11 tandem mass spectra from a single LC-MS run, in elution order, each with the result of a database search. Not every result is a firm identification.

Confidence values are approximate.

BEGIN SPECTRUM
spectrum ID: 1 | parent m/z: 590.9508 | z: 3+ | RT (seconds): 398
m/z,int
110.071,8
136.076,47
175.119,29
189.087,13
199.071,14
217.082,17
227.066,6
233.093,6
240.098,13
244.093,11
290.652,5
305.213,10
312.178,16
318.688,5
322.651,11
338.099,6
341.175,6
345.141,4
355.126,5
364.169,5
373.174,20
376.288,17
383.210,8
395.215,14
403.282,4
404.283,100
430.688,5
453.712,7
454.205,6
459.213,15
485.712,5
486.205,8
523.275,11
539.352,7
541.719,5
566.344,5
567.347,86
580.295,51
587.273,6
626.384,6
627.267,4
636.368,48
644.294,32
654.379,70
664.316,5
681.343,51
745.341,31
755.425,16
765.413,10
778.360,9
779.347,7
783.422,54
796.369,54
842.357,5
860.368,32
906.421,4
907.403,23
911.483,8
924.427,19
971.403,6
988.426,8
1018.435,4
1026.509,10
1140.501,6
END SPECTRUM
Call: (+304.21)-VYSEQDTGQM(+15.99)HR
Match confidence: firm
Also possible: nothing close
Precursor error: -1.2 ppm
Peaks accounted for:
* 175.119 = y1
* 312.178 = y2
* 459.213 = y3
* 587.273 = y4
* 644.294 = y5
* 322.651 = y5 2+
* 745.341 = y6
* 373.174 = y6 2+
* 860.368 = y7
* 430.688 = y7 2+
* 988.426 = y8
* 404.283 = b1
* 567.347 = b2
* 654.379 = b3
* 783.422 = b4
* 911.483 = b5
* 1026.509 = b6
* 395.215 = y3-CH4SO
* 523.275 = y4-CH4SO
* 580.295 = y5-CH4SO
* 627.267 = y5-NH3
* 290.652 = y5-CH4SO 2+
* 681.343 = y6-CH4SO
* 341.175 = y6-CH4SO 2+
* 364.169 = y6-H2O 2+
* 796.369 = y7-CH4SO
* 842.357 = y7-H2O
* 924.427 = y8-CH4SO
* 971.403 = y8-NH3
* 485.712 = y8-H2O 2+
* 486.205 = y8-NH3 2+
* 1140.501 = y10-CH4SO
* 636.368 = b3-H2O
* 765.413 = b4-H2O
* 376.288 = a1
* 539.352 = a2
* 626.384 = a3
* 755.425 = a4
* 189.087 = internal SE-CO
* 199.071 = internal SE-H2O
* 217.082 = internal SE
* 244.093 = internal QD
* 345.141 = internal SEQ
* 110.071 = immonium H
* 136.076 = immonium Y
* 305.213 = cleaved tag

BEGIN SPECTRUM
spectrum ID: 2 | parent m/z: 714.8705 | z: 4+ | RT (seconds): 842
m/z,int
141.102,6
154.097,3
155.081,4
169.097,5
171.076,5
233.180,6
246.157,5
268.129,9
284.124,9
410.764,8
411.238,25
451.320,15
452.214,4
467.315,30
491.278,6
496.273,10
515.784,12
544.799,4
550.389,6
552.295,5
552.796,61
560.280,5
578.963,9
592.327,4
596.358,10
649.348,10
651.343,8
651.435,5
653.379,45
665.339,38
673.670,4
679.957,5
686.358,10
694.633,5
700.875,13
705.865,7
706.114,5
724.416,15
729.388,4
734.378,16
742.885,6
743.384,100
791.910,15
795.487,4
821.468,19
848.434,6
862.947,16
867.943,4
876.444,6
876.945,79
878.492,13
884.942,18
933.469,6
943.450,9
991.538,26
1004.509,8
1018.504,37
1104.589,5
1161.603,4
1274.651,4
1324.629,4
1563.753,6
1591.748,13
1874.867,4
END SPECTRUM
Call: unassigned

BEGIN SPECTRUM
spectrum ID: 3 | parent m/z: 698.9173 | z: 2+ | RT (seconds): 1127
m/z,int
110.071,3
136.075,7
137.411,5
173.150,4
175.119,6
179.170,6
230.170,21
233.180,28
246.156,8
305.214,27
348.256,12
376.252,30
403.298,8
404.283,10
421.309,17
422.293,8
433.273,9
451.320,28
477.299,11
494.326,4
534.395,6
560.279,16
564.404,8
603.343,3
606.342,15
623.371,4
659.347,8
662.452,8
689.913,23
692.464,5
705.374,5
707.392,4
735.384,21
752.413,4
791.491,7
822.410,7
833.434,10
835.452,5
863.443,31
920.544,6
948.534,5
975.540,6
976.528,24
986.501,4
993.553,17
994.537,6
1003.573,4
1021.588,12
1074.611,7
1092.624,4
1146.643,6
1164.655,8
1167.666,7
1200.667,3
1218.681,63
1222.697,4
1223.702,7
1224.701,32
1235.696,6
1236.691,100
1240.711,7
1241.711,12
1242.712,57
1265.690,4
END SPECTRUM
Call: (+304.21)-AAEEQIK(+304.21)
Match confidence: good
Also possible: nothing close
Precursor error: -1.3 ppm
Protein: Importin-9 (Ipo9, Q91YE6)
Peaks accounted for:
* 451.320 = y1
* 564.404 = y2
* 692.464 = y3
* 1021.588 = y6
* 376.252 = b1
* 705.374 = b4
* 833.434 = b5
* 1003.573 = y6-H2O
* 348.256 = a1
* 689.913 = precursor-H2O 2+
* 305.214 = cleaved tag

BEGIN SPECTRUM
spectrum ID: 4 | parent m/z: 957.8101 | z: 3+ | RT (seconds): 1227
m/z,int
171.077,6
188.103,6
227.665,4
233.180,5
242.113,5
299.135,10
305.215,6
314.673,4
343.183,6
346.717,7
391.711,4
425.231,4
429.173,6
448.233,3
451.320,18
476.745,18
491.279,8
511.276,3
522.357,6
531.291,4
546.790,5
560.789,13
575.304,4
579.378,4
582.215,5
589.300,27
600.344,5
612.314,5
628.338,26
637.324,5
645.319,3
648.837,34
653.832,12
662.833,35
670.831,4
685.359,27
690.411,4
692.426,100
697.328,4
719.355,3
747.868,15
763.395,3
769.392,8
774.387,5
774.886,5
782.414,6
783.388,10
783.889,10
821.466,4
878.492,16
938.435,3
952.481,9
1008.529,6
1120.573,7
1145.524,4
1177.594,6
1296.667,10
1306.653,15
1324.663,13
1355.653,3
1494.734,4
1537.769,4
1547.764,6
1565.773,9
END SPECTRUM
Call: unidentified

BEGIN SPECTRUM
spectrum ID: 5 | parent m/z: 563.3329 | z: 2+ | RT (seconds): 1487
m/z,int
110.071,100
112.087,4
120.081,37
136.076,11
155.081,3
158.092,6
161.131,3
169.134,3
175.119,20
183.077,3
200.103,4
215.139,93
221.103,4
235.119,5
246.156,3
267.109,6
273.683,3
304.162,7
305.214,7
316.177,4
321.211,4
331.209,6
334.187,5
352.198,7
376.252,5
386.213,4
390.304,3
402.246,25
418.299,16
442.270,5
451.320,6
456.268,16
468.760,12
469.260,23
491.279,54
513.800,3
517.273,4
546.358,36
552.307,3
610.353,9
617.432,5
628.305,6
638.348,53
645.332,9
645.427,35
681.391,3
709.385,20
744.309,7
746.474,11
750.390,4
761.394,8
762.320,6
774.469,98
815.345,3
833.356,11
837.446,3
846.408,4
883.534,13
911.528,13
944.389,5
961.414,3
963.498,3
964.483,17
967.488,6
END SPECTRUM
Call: (+304.21)-LQVEHPV
Match confidence: good
Also possible: nothing close
Precursor error: -0.2 ppm
Peaks accounted for:
* 215.139 = y2
* 352.198 = y3
* 418.299 = b1
* 546.358 = b2
* 645.427 = b3
* 774.469 = b4
* 911.528 = b5
* 456.268 = b5 2+
* 334.187 = y3-H2O
* 390.304 = a1
* 617.432 = a3
* 746.474 = a4
* 883.534 = a5
* 235.119 = internal HP
* 267.109 = internal EH
* 110.071 = immonium H
* 305.214 = cleaved tag

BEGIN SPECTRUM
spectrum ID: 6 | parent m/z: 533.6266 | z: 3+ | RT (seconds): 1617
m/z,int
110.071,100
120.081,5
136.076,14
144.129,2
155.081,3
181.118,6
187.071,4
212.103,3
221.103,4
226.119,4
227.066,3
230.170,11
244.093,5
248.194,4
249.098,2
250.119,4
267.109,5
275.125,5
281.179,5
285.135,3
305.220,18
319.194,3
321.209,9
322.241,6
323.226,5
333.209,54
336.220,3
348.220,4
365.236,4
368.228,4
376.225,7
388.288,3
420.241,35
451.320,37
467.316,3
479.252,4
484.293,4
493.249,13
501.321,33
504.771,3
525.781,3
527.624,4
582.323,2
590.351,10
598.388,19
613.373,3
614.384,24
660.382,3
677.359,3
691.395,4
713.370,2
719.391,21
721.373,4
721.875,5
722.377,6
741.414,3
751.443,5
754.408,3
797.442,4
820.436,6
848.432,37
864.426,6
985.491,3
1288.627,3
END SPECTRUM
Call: no reliable match

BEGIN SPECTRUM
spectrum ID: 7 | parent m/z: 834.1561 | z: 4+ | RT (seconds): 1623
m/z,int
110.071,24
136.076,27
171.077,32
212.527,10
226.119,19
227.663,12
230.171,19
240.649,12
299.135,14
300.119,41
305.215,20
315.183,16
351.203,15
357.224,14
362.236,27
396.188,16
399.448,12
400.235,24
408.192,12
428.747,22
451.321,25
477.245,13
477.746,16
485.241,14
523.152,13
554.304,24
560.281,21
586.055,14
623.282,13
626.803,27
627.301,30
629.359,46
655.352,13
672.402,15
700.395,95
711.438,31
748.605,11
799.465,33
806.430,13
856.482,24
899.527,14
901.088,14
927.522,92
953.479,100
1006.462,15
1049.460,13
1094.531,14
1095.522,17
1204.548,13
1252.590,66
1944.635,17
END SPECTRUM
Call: (+304.21)-GPP(+15.99)GAVGAP(+15.99)GPQGFQGP(+15.99)AGEP(+15.99)GEP(+15.99)GQTGPAGPR
Match confidence: speculative
Also possible: (+304.21)-GPP(+15.99)GAVGAP(+15.99)GP(+15.99)QGFQGPAGEP(+15.99)GEP(+15.99)GQTGPAGPR [speculative]
Peaks accounted for for the first candidate:
* 554.304 = y6
* 655.352 = y7
* 953.479 = y10
* 477.245 = y10 2+
* 1252.590 = y13
* 626.803 = y13 2+
* 1006.462 = y21 2+
* 362.236 = b1
* 629.359 = b4
* 700.395 = b5
* 799.465 = b6
* 856.482 = b7
* 927.522 = b8
* 672.402 = a5
* 899.527 = a8
* 171.077 = internal P(+15.99)G
* 226.119 = internal PQ
* 299.135 = internal QGP(+15.99)
* 300.119 = internal GEP(+15.99)
* 396.188 = internal P(+15.99)GPQ
* 305.215 = cleaved tag
* 627.301 = y13 2+ 13C

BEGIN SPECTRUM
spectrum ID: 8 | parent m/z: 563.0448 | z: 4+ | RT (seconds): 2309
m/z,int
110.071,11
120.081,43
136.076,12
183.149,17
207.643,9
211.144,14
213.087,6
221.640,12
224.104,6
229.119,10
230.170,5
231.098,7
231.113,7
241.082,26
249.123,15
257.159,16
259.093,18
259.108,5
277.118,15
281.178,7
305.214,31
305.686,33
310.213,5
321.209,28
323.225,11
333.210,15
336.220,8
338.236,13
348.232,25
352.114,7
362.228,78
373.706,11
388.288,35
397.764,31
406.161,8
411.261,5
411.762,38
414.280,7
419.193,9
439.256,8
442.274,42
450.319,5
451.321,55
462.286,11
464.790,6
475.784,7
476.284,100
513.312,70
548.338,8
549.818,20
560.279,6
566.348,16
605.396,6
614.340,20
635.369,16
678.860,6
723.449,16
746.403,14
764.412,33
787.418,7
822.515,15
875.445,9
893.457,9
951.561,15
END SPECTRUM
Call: (+304.21)-HAPLVEFEEEES(-18.01)DK(+304.21)
Match confidence: fair
Also possible: (+304.21)-HAPLVEFEEEESD(-18.01)K(+304.21) [speculative]
Protein: Methylcrotonoyl-CoA carboxylase subunit alpha, mitochondrial (Mccc1, Q99MR8)
Peaks accounted for for the first candidate:
* 451.321 = y1
* 566.348 = y2
* 635.369 = y3
* 764.412 = y4
* 893.457 = y5
* 442.274 = b1
* 221.640 = b1 2+
* 513.312 = b2
* 257.159 = b2 2+
* 305.686 = b3 2+
* 723.449 = b4
* 362.228 = b4 2+
* 822.515 = b5
* 411.762 = b5 2+
* 951.561 = b6
* 476.284 = b6 2+
* 549.818 = b7 2+
* 614.340 = b8 2+
* 678.860 = b9 2+
* 548.338 = y2-H2O
* 746.403 = y4-H2O
* 373.706 = y4-H2O 2+
* 875.445 = y5-H2O
* 414.280 = a1
* 183.149 = internal PL-CO
* 211.144 = internal PL
* 229.119 = internal VE
* 231.098 = internal EE-CO
* 241.082 = internal EE-H2O
* 249.123 = internal EF-CO
* 259.093 = internal EE
* 259.108 = internal EF-H2O
* 277.118 = internal EF
* 310.213 = internal PLV
* 406.161 = internal EFE
* 439.256 = internal PLVE
* 110.071 = immonium H
* 120.081 = immonium F
* 305.214 = cleaved tag

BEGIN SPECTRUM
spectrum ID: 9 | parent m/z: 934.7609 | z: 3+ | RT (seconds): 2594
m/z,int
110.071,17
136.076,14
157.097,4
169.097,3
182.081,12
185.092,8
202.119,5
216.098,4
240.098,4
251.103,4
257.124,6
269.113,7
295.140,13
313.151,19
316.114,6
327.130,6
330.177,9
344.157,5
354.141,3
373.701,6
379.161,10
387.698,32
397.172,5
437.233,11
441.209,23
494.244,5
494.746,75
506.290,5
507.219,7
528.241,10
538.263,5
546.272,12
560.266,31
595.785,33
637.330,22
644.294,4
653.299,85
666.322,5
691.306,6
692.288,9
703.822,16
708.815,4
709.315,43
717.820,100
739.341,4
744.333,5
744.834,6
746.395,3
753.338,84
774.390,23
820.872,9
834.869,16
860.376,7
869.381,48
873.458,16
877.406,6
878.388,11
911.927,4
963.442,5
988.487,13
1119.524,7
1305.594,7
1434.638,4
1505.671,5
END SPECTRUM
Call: (+304.21)-NSMHVDMADEAYSIGPAPSQQSY
Match confidence: firm
Also possible: nothing close
Precursor error: +0.4 ppm
Protein: Methylcrotonoyl-CoA carboxylase subunit alpha, mitochondrial (Mccc1, Q99MR8)
Peaks accounted for:
* 182.081 = y1
* 269.113 = y2
* 397.172 = y3
* 709.315 = y6
* 877.406 = y8
* 506.290 = b2
* 637.330 = b3
* 774.390 = b4
* 387.698 = b4 2+
* 873.458 = b5
* 437.233 = b5 2+
* 988.487 = b6
* 494.746 = b6 2+
* 1119.524 = b7
* 560.266 = b7 2+
* 595.785 = b8 2+
* 1305.594 = b9
* 653.299 = b9 2+
* 1434.638 = b10
* 717.820 = b10 2+
* 1505.671 = b11
* 753.338 = b11 2+
* 834.869 = b12 2+
* 878.388 = b13 2+
* 963.442 = b15 2+
* 251.103 = y2-H2O
* 379.161 = y3-H2O
* 507.219 = y4-H2O
* 691.306 = y6-H2O
* 692.288 = y6-NH3
* 860.376 = y8-NH3
* 644.294 = b9-H2O 2+
* 708.815 = b10-H2O 2+
* 744.333 = b11-H2O 2+
* 869.381 = b13-H2O 2+
* 746.395 = a4
* 157.097 = internal PS-CO
* 169.097 = internal PA
* 185.092 = internal PS
* 216.098 = internal SQ
* 257.124 = internal QQ
* 295.140 = internal PSQ-H2O
* 313.151 = internal PSQ
* 316.114 = internal ADE
* 344.157 = internal SQQ
* 441.209 = internal PSQQ
* 528.241 = internal PSQQS
* 110.071 = immonium H
* 136.076 = immonium Y
* 744.834 = b11-H2O 2+ 13C

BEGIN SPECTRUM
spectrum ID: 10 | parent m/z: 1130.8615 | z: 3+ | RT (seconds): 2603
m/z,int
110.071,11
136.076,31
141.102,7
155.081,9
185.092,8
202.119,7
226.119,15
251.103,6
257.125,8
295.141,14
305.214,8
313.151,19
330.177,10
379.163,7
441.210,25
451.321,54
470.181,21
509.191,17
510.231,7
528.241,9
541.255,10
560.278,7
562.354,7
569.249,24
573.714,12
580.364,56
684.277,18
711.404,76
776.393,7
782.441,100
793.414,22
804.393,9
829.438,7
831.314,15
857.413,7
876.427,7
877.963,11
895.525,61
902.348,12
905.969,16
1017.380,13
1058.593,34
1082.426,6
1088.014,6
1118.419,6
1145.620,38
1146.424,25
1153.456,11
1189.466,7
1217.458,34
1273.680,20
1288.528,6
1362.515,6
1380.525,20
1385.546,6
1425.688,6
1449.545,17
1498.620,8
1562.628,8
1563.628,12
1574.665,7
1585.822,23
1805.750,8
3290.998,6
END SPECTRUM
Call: NSMHVDM(+15.99)ADEAYSIGPAPSQQSYLAMEK(+304.21)
Match confidence: firm
Also possible: nothing close
Precursor error: +2.6 ppm
Protein: Methylcrotonoyl-CoA carboxylase subunit alpha, mitochondrial (Mccc1, Q99MR8)
Peaks accounted for:
* 451.321 = y1
* 580.364 = y2
* 711.404 = y3
* 782.441 = y4
* 895.525 = y5
* 1058.593 = y6
* 1145.620 = y7
* 1273.680 = y8
* 1585.822 = y11
* 793.414 = y11 2+
* 905.969 = y14 2+
* 470.181 = b4
* 569.249 = b5
* 684.277 = b6
* 831.314 = b7
* 902.348 = b8
* 1017.380 = b9
* 509.191 = b9 2+
* 1146.424 = b10
* 573.714 = b10 2+
* 1217.458 = b11
* 1380.525 = b12
* 1805.750 = b17
* 562.354 = y2-H2O
* 1082.426 = b10-CH4SO
* 1153.456 = b11-CH4SO
* 1362.515 = b12-H2O
* 1449.545 = b13-H2O
* 1562.628 = b14-H2O
* 541.255 = a5
* 1118.419 = a10
* 1189.466 = a11
* 155.081 = internal GP
* 185.092 = internal PS
* 226.119 = internal GPA
* 251.103 = internal YS
* 257.125 = internal QQ
* 295.141 = internal PSQ-H2O
* 313.151 = internal PSQ
* 379.163 = internal QSY
* 441.210 = internal PSQQ
* 528.241 = internal PSQQS
* 110.071 = immonium H
* 136.076 = immonium Y
* 305.214 = cleaved tag
* 1563.628 = b14-H2O 13C

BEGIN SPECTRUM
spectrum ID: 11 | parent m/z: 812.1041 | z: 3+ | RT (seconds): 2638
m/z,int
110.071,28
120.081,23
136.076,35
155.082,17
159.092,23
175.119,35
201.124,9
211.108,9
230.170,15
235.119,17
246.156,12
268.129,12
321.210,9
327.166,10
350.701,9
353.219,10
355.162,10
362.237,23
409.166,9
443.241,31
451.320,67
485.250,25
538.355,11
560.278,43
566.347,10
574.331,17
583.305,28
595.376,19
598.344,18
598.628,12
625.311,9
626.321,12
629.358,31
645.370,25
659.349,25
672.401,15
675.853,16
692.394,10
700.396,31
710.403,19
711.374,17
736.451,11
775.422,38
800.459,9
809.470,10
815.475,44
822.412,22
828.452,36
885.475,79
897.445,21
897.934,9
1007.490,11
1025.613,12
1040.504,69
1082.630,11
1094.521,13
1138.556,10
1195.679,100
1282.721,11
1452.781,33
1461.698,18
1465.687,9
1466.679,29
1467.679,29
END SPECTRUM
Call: (+304.21)-GPP(+15.99)GAQGPP(+15.99)GSP(+15.99)GPLGIAGLTGAR
Match confidence: fair
Also possible: nothing close
Peaks accounted for:
* 175.119 = y1
* 246.156 = y2
* 574.331 = y6
* 645.370 = y7
* 815.475 = y9
* 1025.613 = y11
* 1082.630 = y12
* 1195.679 = y13
* 598.344 = y13 2+
* 1282.721 = y14
* 1452.781 = y16
* 775.422 = y17 2+
* 659.349 = y22 3+
* 362.237 = b1
* 629.358 = b4
* 700.396 = b5
* 828.452 = b6
* 885.475 = b7
* 672.401 = a5
* 800.459 = a6
* 268.129 = internal PP(+15.99)G
* 355.162 = internal PP(+15.99)GS

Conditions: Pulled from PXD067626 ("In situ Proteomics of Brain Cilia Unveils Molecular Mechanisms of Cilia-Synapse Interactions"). This one is from Mus musculus. The digestion used trypsin. Which fragmentation method? HCD.